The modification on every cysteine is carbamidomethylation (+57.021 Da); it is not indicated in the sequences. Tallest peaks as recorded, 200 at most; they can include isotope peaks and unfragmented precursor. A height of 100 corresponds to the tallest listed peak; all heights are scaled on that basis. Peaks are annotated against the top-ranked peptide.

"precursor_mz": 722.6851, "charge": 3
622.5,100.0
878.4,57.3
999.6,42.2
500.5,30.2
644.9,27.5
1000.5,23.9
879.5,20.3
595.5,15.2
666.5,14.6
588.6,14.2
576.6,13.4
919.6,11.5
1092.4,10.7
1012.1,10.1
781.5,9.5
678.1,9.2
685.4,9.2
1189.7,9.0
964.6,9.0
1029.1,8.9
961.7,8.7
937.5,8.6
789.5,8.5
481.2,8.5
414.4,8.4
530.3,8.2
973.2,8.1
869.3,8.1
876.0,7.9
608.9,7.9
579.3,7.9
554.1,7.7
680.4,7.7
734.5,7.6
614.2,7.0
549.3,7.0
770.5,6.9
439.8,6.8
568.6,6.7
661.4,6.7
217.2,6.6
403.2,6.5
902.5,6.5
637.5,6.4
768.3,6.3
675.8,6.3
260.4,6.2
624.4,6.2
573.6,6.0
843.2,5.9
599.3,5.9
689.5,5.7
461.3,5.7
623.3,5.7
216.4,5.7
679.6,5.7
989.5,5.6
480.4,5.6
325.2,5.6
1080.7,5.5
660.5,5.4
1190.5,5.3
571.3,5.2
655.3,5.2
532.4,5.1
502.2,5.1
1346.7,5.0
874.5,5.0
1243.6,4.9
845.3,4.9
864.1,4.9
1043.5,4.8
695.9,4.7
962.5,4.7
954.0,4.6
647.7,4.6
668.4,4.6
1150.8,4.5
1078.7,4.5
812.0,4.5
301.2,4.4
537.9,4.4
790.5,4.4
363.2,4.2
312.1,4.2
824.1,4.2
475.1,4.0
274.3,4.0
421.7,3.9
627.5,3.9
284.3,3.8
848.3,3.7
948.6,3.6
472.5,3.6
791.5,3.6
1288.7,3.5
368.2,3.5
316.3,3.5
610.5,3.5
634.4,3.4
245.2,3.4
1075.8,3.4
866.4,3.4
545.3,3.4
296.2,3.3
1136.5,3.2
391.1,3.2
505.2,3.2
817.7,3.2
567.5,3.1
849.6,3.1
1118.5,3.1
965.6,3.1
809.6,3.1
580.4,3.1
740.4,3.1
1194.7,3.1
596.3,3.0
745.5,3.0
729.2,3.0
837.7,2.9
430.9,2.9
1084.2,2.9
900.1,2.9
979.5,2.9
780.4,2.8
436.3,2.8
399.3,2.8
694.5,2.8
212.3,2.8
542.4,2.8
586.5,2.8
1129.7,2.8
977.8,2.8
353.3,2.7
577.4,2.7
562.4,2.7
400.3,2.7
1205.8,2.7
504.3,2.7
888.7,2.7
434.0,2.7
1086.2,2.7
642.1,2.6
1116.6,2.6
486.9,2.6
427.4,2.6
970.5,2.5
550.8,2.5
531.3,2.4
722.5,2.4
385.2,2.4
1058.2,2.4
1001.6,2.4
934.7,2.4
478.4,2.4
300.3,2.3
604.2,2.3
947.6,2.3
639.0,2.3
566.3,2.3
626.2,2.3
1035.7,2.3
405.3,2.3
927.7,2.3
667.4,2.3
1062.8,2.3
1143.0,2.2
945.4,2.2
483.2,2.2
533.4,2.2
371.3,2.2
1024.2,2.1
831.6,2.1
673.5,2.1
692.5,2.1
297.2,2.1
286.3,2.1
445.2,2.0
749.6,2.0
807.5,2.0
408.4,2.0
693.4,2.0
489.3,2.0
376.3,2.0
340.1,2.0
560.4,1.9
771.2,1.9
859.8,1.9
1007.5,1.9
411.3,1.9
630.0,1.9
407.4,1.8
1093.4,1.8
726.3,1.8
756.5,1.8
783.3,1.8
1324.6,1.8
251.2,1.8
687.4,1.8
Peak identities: y5+ (579.3) | y6+ (666.5) | y7+ (781.5) | y8+ (878.4) | y10+ (1092.4) | b8+ (961.7) | b8++ (481.2) | b10+ (1189.7) | b10++ (595.5) | b11+ (1288.7) | b11++ (644.9) | b16++ (919.6) | y5+ 13C (580.4) | y6+ 13C (667.4) | y8+ 13C (879.5) | b8+ 13C (962.5) | y10+ 13C (1093.4)
Match: DRQDYLGLIDVPDSYSGPR, 99%
Bond coverage: 8 of 18
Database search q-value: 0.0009
Organism: Sus scrofa

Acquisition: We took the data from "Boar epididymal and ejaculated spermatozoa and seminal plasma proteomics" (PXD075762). The sample originates from Sus scrofa domesticus. Conditions of this sample: strain: Pietrain; material: epididymal spermatozoa; health: mature fertile; fraction: gel band 14; extract: SDS extraction, SDS-PAGE in-gel tryptic digest. Protease for the digest: trypsin. MS instrument: LTQ Orbitrap Velos | fragmentation: CID. Fragment tolerance: 0.5 m/z.